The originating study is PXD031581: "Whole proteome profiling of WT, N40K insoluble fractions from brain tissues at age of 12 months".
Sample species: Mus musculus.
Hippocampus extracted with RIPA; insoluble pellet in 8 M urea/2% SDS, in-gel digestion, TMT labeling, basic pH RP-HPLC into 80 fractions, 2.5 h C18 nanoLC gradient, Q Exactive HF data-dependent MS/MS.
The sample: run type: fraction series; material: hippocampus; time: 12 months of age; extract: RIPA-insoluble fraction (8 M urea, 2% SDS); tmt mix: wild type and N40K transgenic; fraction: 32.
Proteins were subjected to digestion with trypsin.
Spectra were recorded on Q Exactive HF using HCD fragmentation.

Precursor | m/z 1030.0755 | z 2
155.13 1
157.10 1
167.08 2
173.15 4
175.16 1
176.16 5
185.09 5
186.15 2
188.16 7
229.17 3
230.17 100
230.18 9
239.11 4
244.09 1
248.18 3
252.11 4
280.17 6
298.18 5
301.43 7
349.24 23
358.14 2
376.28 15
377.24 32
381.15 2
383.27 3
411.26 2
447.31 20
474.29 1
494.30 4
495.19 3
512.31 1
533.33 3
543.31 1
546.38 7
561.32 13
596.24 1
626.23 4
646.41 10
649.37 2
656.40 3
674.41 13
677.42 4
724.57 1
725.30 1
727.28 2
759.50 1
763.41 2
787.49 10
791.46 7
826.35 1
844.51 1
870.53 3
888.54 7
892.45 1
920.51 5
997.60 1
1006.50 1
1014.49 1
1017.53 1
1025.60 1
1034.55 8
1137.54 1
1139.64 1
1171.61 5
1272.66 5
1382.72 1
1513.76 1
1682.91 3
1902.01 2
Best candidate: (+229.16)-FPSLLTHNENMVAK(+229.16)
Probability correct: 0.99
Modifications: a TMT 6/10/11-plex tag on the N-terminus and a TMT 6/10/11-plex tag on K14
Calculated mass: 2058.1338 Da
Explained intensity: 84%
Backbone bonds with an ion: 13 of 13
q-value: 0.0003
From protein: Large ribosomal subunit protein uL1 (Rpl10a, P53026)
Residues: 134-147
Observed mass: 2058.136 Da
Ions assigned: 376.28 (y1); 447.31 (y2); 546.38 (y3); 677.42 (y4); 791.46 (y5); 920.51 (y6); 1034.55 (y7); 1171.61 (y8); 1272.66 (y9); 1682.91 (y13); 377.24 (b1); 474.29 (b2); 561.32 (b3); 674.41 (b4); 787.49 (b5); 888.54 (b6); 1025.60 (b7); 1139.64 (b8); 1382.72 (b10); 1513.76 (b11); 1017.53 (y7-NH3); 543.31 (b3-H2O); 656.40 (b4-H2O); 870.53 (b6-H2O); 349.24 (a1); 533.33 (a3); 646.41 (a4); 759.50 (a5); 997.60 (a7); 157.10 (int PS-CO); 167.08 (int PS-H2O); 185.09 (int PS); 239.11 (int TH); 244.09 (int NE); 252.11 (int HN); 280.17 (int PSL-H2O); 298.18 (int PSL); 358.14 (int NEN); 381.15 (int HNE); 411.26 (int PSLL); 495.19 (int HNEN); 512.31 (int PSLLT); 649.37 (int PSLLTH); 230.17 (intact tag)